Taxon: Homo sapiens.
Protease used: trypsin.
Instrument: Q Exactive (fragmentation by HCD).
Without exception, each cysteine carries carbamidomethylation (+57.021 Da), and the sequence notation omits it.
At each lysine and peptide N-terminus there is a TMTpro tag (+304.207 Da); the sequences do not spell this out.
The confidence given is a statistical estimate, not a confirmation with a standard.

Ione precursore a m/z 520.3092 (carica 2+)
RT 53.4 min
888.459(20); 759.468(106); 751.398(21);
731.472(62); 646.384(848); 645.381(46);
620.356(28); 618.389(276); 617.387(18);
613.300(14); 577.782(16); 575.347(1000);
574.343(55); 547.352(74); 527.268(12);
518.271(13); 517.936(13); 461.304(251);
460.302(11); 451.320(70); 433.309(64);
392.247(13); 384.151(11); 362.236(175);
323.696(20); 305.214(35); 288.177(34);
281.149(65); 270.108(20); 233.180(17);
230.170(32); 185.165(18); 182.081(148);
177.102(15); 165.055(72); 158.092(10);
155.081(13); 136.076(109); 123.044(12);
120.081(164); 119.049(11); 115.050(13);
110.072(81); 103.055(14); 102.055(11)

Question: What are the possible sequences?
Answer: GVNAIVY (99%)

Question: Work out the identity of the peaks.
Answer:
| m/z | ion |
|---|---|
| 182.081 | y1 |
| 281.149 | y2 |
| 362.236 | b1 |
| 461.304 | b2 |
| 575.347 | b3 |
| 646.384 | b4 |
| 759.468 | b5 |
| 433.309 | a2 |
| 547.352 | a3 |
| 618.389 | a4 |
| 731.472 | a5 |
| 136.076 | Imm-Y |
| 305.214 | tag ion |

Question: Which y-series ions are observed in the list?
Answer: y1 and y2.